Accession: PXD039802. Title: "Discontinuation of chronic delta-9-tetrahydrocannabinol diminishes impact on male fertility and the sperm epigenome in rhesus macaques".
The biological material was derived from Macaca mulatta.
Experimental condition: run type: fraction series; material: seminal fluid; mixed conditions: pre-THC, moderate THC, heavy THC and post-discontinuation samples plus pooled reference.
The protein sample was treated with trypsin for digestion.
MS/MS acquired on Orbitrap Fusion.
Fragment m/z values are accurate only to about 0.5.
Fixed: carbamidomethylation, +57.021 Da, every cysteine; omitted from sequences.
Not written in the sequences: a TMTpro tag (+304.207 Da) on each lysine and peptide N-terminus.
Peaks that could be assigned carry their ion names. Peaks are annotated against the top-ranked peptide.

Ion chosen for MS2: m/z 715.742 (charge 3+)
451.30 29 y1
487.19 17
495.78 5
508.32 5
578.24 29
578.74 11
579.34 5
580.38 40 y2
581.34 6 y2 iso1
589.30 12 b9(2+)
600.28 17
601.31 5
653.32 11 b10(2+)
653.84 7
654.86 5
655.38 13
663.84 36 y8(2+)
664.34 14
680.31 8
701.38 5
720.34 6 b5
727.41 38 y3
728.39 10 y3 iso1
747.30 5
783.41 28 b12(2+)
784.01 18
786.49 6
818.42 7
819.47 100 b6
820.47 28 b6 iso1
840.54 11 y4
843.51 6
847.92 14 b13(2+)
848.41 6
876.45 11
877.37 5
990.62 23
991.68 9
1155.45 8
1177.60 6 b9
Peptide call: PGGGFVPNFQLFEK (99%)
Formula: C90[13C]14H155N19[15N]4O25; Theoretical neutral mass: 2144.1916 Da; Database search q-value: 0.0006; Observed mass: 2144.204 Da; Stretches of unproven order: P1-F5, P7-F9